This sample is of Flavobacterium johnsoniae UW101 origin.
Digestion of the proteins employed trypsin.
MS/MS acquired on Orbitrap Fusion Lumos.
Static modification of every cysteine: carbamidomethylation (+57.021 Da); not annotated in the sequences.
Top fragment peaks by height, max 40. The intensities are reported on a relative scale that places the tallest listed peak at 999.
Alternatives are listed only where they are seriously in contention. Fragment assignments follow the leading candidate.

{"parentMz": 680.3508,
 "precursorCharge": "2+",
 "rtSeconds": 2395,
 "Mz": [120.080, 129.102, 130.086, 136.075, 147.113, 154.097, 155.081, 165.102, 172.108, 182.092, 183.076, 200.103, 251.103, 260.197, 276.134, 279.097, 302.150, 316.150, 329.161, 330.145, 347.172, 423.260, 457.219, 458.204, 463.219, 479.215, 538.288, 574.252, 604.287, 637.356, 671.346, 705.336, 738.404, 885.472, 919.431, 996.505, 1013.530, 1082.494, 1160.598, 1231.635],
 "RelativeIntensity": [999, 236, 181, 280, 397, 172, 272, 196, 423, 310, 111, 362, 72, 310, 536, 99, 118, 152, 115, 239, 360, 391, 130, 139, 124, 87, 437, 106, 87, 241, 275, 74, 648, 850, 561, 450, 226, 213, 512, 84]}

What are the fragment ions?
y1 +K at 147.113, y2 +L at 260.197, y3 +Y at 423.260, y4 +D at 538.288, y5 +V at 637.356, y6 +T at 738.404, y7 +F at 885.472, y8 +Q at 1013.530, y9 +F at 1160.598, y10 +A at 1231.635, b2 +QA at 200.103, b3 +F at 347.172, y1-H2O at 129.102, y1-NH3 at 130.086, y8-NH3 at 996.505, b2-H2O at 182.092, b2-NH3 at 183.076, b3-H2O at 329.161, b3-NH3 at 330.145, b4-H2O at 457.219, b4-NH3 at 458.204, b5-H2O at 604.287, b6-H2O at 705.336, b8-H2O at 919.431, b9-H2O at 1082.494, a2 at 172.108, precursor-H2O^2 at 671.346, internal DY-CO at 251.103, internal FQ at 276.134, internal DY at 279.097, internal TVD at 316.150, internal FTVD at 463.219, internal TVDY at 479.215, imm. F at 120.080, imm. Y at 136.075

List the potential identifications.
QAFQFTVDYLK
Confidence: 99%
Competing matches: -

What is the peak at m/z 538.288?
The ion observed at m/z 538.288 is y4. It represents the last 4 residues (DYLK), charge 1+.

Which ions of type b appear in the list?
b2 and b3.

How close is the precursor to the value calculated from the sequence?
Calculation gives m/z 680.3508, hence an error of 0.0 ppm.